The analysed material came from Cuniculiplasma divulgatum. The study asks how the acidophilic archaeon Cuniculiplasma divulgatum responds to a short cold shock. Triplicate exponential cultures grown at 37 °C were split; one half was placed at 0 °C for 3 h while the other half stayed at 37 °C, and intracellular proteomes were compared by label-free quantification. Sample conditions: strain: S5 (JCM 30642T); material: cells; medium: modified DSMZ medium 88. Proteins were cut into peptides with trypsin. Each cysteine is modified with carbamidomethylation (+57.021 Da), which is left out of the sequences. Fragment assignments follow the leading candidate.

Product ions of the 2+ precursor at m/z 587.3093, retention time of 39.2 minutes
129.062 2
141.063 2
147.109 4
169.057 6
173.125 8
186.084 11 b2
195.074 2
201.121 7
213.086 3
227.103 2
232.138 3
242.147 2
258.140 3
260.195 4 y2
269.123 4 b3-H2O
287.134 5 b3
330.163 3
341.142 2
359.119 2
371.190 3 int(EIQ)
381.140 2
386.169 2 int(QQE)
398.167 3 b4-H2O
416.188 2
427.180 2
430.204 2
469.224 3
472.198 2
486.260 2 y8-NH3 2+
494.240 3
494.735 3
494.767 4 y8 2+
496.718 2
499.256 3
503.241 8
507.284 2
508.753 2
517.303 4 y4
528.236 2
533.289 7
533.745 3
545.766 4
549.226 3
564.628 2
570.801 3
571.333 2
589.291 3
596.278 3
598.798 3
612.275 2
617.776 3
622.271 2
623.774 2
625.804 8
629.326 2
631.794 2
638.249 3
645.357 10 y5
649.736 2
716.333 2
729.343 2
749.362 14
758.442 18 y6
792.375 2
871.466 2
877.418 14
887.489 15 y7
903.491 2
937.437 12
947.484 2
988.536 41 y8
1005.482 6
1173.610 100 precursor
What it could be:
- GQTEIQQEIK: 99%
Modifications: none
Calculated monoisotopic mass: 1172.6037 Da
Backbone bonds with an ion: 6 of 9
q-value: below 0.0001
Protein match: Twin-arginine translocase subunit TatA (CPM_1692, A0A1N5W9T4)
Taxon: Cuniculiplasma divulgatum
Measured neutral mass: 1172.604 Da